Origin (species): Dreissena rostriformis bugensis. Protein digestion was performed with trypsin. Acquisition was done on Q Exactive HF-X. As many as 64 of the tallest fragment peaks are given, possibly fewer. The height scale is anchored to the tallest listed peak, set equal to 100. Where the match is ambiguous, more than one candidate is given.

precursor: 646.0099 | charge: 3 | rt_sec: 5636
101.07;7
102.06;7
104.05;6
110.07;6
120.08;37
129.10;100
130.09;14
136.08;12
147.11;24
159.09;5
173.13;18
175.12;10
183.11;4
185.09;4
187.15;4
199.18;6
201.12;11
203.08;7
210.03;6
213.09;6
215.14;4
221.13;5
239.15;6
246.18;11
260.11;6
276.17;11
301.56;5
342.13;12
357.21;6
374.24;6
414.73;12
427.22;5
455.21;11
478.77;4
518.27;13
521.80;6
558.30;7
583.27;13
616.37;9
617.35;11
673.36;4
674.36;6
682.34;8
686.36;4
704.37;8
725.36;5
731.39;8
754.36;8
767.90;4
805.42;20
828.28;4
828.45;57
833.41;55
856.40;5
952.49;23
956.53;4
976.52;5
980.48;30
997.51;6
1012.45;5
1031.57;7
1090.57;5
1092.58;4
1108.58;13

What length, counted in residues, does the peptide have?
It has 16 residues.

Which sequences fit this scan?
VRFDVSEFKPDEIQVK (99%)

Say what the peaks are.
147.11 is y1; 246.18 is y2; 374.24 is y3; 616.37 is y5; 731.39 is y6; 828.45 is y7; 414.73 is y7 2+; 956.53 is y8; 478.77 is y8 2+; 518.27 is b4; 617.35 is b5; 704.37 is b6; 833.41 is b7; 980.48 is b8; 1108.58 is b9; 725.36 is b12 2+; 129.10 is y1-H2O; 130.09 is y1-NH3; 357.21 is y3-NH3; 239.15 is b2-NH3; 120.08 is b2-NH3 2+; 686.36 is b6-H2O; 1090.57 is b9-H2O; 805.42 is a7; 952.49 is a8; 185.09 is int PD-CO; 213.09 is int PD; 276.17 is int FK; 342.13 is int PDE; 455.21 is int PDEI; 583.27 is int PDEIQ; 682.34 is int PDEIQV; 101.07 is Imm-Q; 102.06 is Imm-E

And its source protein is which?
SHSP domain-containing protein (DPMN_007994, A0A9D4RWX0, Dreissena polymorpha), residues 89 to 104.

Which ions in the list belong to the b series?
b4, b5, b6, b7, b8, b9 and b12.

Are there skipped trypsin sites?
Cleavage was missed after R2, for a total of 1.